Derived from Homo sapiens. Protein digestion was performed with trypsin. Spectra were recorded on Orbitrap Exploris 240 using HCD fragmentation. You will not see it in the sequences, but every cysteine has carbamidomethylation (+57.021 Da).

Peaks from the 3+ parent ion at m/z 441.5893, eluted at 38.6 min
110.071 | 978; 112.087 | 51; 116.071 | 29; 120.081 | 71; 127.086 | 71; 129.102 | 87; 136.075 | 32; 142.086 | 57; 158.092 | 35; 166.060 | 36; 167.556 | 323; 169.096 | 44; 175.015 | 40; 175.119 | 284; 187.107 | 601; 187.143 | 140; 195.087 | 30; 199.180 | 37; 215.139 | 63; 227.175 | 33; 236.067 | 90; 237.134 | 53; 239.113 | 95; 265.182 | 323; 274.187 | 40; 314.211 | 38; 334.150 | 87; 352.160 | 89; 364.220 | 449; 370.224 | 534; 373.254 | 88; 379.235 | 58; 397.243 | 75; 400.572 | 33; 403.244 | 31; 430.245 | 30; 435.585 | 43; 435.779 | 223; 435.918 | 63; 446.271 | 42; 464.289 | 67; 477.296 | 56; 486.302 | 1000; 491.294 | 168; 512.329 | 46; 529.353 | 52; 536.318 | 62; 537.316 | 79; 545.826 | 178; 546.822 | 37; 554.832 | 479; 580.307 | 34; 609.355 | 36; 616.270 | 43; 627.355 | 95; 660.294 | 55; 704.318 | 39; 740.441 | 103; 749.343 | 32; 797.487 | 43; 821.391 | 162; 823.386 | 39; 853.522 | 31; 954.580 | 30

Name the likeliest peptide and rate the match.
1. DVHTLLDRVVR | 0.99

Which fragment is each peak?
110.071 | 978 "imm. H"; 112.087 | 51 "imm. R-NH3"; 116.071 | 29 "?"; 120.081 | 71 "?"; 127.086 | 71 "?"; 129.102 | 87 "?"; 136.075 | 32 "?"; 142.086 | 57 "?"; 158.092 | 35 "y(1)-NH3"; 166.060 | 36 "?"; 167.556 | 323 "?"; 169.096 | 44 "?"; 175.015 | 40 "?"; 175.119 | 284 "y(1)"; 187.107 | 601 "a(2)"; 187.143 | 140 "int TL-CO"; 195.087 | 30 "?"; 199.180 | 37 "int LL-CO"; 215.139 | 63 "int TL"; 227.175 | 33 "int LL"; 236.067 | 90 "?"; 237.134 | 53 "int VH"; 239.113 | 95 "int HT"; 265.182 | 323 "y(4)++"; 274.187 | 40 "y(2)"; 314.211 | 38 "?"; 334.150 | 87 "b(3)-H2O"; 352.160 | 89 "b(3)"; 364.220 | 449 "?"; 370.224 | 534 "y(9)+++"; 373.254 | 88 "y(3)"; 379.235 | 58 "y(6)++"; 397.243 | 75 "?"; 400.572 | 33 "?"; 403.244 | 31 "y(10)+++"; 430.245 | 30 "?"; 435.585 | 43 "precursor-H2O+++"; 435.779 | 223 "y(7)++"; 435.918 | 63 "precursor-NH3+++"; 446.271 | 42 "?"; 464.289 | 67 "?"; 477.296 | 56 "y(8)-H2O++"; 486.302 | 1000 "y(8)++"; 491.294 | 168 "?"; 512.329 | 46 "y(4)-NH3"; 529.353 | 52 "y(4)"; 536.318 | 62 "?"; 537.316 | 79 "?"; 545.826 | 178 "y(9)-H2O++"; 546.822 | 37 "?"; 554.832 | 479 "y(9)++"; 580.307 | 34 "?"; 609.355 | 36 "?"; 616.270 | 43 "?"; 627.355 | 95 "y(5)-NH3"; 660.294 | 55 "?"; 704.318 | 39 "?"; 740.441 | 103 "y(6)-NH3"; 749.343 | 32 "?"; 797.487 | 43 "?"; 821.391 | 162 "?"; 823.386 | 39 "?"; 853.522 | 31 "y(7)-NH3"; 954.580 | 30 "y(8)-NH3"